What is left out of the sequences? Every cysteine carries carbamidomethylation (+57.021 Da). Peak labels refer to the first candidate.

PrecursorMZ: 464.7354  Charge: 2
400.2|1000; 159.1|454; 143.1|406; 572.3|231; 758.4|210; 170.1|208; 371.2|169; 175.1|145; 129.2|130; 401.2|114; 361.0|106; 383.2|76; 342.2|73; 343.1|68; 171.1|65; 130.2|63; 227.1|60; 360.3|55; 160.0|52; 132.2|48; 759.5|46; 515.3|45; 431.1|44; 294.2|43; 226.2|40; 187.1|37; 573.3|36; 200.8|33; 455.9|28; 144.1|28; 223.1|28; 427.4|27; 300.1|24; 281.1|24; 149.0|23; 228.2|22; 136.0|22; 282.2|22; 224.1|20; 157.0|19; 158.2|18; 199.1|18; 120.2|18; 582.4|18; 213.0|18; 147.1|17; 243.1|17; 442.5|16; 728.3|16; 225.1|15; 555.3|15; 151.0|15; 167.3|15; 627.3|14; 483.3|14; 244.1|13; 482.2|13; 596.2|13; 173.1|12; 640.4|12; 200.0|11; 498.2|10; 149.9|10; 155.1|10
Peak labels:
143.1	a2
159.1	immonium W
171.1	b2
175.1	y1
383.2	y3-NH3
400.2	y3
401.2	y3 13C
455.9	parent-H2O^2
515.3	y4
572.3	y5
573.3	y5 13C
758.4	y6
759.5	y6 13C
Call: GIWGDPQR [0.99]
Modifications: none
Monoisotopic mass: 927.4563 Da
Error: -0.0 ppm
Cleavages seen: 5 of 7
Species: Mycolicibacterium smegmatis
Precursor neutral mass: 927.456 Da
Order taken from the database: G1-I2, P6-Q7

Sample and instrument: In terms of species, the sample is from Mycolicibacterium smegmatis. The enzyme used for digestion was trypsin. Data acquired on Orbitrap Fusion. Fragment m/z values are accurate only to about 0.5.